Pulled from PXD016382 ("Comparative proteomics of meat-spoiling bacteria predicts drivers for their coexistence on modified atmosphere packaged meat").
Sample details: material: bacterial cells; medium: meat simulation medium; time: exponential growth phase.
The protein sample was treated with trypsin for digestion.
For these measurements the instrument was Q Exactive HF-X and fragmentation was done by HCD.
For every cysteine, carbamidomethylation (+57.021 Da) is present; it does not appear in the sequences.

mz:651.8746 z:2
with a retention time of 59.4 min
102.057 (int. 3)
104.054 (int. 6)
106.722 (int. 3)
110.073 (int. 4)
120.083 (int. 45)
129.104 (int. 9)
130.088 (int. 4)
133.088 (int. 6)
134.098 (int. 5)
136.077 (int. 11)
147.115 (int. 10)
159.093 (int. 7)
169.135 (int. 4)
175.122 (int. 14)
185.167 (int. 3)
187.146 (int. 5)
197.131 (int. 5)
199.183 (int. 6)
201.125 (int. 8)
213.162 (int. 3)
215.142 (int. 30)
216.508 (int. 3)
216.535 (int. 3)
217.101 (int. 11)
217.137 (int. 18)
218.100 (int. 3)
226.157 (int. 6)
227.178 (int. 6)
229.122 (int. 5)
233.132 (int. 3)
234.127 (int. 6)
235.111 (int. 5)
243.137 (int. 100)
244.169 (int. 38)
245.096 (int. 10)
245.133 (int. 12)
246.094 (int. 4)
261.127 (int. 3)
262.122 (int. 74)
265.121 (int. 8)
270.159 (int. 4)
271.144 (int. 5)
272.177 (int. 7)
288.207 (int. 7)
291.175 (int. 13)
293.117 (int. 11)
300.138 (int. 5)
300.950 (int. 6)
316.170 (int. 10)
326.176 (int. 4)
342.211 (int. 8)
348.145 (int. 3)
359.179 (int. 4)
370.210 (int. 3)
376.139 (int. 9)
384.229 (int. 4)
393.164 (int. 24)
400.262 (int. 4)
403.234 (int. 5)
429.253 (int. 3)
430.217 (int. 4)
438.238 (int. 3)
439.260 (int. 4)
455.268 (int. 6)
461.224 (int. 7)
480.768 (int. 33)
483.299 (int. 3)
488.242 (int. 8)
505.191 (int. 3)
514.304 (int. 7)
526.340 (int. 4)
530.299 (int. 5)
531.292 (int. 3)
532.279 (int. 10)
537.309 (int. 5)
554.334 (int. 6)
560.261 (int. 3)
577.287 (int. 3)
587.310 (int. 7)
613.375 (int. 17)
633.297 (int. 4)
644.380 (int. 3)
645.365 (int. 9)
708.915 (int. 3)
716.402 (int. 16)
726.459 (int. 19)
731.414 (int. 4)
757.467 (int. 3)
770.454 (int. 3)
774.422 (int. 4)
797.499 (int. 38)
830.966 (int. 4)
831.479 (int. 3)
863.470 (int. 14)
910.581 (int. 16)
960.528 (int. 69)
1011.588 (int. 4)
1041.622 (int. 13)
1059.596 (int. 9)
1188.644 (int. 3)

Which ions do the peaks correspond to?
y(1) 147.115 | y(2) 244.169 | y(4) 400.262 | y(5) 514.304 | y(6) 613.375 | y(7) 726.459 | y(8) 797.499 | y(9) 910.581 | y(10) 1041.622 | b(2) 262.122 | b(3) 393.164 | b(5) 577.287 | y(1)-18 129.104 | y(1)-17 130.088 | y(2)-18 226.157 | b(2)-17 245.096 | b(3)-17 376.139 | b(4)-18 488.242 | b(5)-17 560.261 | a(2) 234.127 | VNG internal 271.144 | NML internal 359.179 | VNGV internal 370.210 | IVNG internal 384.229 | NMLA internal 430.217 | immonium M 104.054 | immonium F 120.083

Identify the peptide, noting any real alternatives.
  FNMLAIVNGVPK: 99%

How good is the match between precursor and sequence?
Error in ppm: +13.9 (calculated m/z 651.8656).

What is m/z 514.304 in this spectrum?
Peak m/z 514.304 -> y(5): the last 5 residues (NGVPK), charge 1+.

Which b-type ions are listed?
b2, b3 and b5.

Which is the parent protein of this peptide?
DNA gyrase subunit A (gyrA, A0A2R8A4Q2, Carnobacterium divergens), residues 332 to 343.